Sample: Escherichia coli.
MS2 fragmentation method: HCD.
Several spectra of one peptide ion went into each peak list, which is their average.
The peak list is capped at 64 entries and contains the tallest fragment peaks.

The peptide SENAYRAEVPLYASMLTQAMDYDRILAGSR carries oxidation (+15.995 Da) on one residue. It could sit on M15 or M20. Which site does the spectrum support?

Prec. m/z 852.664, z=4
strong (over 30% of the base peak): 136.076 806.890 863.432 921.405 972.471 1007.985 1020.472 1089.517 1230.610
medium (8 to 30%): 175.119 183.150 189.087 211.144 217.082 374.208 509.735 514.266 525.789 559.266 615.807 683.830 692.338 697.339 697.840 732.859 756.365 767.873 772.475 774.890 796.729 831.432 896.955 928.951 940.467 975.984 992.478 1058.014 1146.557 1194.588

There is a fit between y12 2+ at 692.338, y14 2+ at 806.890 and y15 2+ at 863.432 and M20, and none between y12 2+ at 692.338, y14 2+ at 806.890 and y15 2+ at 863.432 and M15. M20 is the modified position, so the peptide reads SENAYRAEVPLYASMLTQAM(ox)DYDRILAGSR.

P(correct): 99%
Fragment matches: 136.08: imm(Y); 175.12: y1; 183.15: int PL-CO; 189.09: a2; 211.14: int PL; 217.08: b2; 374.21: int PLY; 525.79: y9 2+; 559.27: b10 2+; 615.81: b11 2+; 683.83: y12-NH3 2+; 692.34: y12 2+; 697.34: b12 2+; 697.84: b12 2+ isotope; 732.86: b13 2+; 756.37: y13 2+; 772.48: y7; 774.89: y14-CH4SO 2+; 796.73: y21 3+; 806.89: y14 2+; 831.43: y15-CH4SO 2+; 863.43: y15 2+; 896.96: y16-CH4SO 2+; 921.41: b8; 928.95: y16 2+; 940.47: y17-CH4SO 2+; 972.47: y17 2+; 975.98: y18-CH4SO 2+; 992.48: a9; 1007.99: y18 2+; 1020.47: b9; 1089.52: y19 2+; 1194.59: y21 2+; 1230.61: b11